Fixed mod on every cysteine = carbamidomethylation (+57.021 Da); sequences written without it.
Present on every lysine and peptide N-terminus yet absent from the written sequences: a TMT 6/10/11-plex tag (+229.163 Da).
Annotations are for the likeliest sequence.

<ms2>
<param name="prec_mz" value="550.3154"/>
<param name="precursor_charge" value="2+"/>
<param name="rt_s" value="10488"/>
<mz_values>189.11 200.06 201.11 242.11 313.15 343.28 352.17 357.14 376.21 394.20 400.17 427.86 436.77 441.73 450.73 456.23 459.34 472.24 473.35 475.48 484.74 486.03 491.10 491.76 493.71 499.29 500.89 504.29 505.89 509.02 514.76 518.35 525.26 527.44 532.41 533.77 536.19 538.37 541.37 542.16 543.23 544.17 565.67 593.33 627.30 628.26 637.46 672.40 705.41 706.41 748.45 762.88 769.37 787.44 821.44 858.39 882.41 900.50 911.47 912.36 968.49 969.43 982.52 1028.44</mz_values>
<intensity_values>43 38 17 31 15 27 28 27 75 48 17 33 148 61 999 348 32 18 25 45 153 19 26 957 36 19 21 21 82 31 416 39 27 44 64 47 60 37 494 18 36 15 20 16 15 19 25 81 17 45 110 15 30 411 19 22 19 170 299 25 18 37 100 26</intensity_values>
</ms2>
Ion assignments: 189.11 [y2 +AV] | 352.17 [y3 +Y] | 343.28 [b1 +I] | 748.45 [b4 +YEL] | 911.47 [b5 +Y] | 982.52 [b6 +A] | 541.37 [precursor-18^2] | 912.36 [b5 isotope]
Call: IYELYAV 90%
Modifications: only the fixed ones
Calculated monoisotopic mass: 1098.6164 Da
Precursor error: -0.1 ppm
Backbone bonds with an ion: 4 of 6
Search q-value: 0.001

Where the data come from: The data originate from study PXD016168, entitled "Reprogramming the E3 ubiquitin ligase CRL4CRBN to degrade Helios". This one is from Homo sapiens. Experimental condition: run type: fraction series; strain: Jurkat; material: cells; health: T-cell acute lymphoblastic leukemia cell line; time: 4 hours; tmt channels: vehicle (DMSO) x3, ALV1 1 µM, ALV2 1 µM; fraction: 1. Protease: trypsin. The peptide ions were fragmented by CID; the mass spectrometer was Orbitrap Fusion Lumos. Fragment m/z values are accurate only to about 0.5.